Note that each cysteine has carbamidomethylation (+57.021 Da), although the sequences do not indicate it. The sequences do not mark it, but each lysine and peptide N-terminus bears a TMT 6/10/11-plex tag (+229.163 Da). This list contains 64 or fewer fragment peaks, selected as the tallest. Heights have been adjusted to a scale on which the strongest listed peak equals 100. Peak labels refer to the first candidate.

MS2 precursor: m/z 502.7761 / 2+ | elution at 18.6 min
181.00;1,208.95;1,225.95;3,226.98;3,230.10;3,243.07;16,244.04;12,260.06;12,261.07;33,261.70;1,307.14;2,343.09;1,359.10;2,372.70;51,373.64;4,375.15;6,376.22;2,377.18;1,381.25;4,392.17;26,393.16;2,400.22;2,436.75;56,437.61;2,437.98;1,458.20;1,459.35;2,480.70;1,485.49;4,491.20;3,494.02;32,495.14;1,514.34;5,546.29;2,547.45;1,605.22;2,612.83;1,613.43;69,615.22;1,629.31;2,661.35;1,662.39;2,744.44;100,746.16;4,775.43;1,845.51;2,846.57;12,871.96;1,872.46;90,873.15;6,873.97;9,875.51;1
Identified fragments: 261.07 = y2 | 392.17 = y3 | 491.20 = y4 | 400.22 = b2 | 514.34 = b3 | 613.43 = b4 | 744.44 = b5 | 872.46 = b6 | 243.07 = y2-H2O | 375.15 = y3-NH3 | 494.02 = prec-H2O++ | 376.22 = y3-NH3 iso1 | 393.16 = y3 iso1
Putative peptide: GLNVMQN
How sure: 99%
Modifications: only the fixed ones
Chemical formula: C39[13C]4H74N11[15N]O13S
Calculated monoisotopic mass: 1003.5324 Da
Error: +5.3 ppm
Matched intensity: 64%
Bond coverage: 5 of 6
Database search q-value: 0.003
Protein's organism: Escherichia coli
Order not shown by the fragments: G1-L2

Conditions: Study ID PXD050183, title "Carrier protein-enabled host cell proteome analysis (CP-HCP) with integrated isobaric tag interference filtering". organism=Escherichia coli. Sample details: strain: DH5-alpha; material: cell lysate digest; medium: LB broth. The enzyme used for digestion was trypsin. Acquisition details: instrument Orbitrap Fusion, fragmentation CID. The fragment scans are low resolution (about ±0.5 m/z).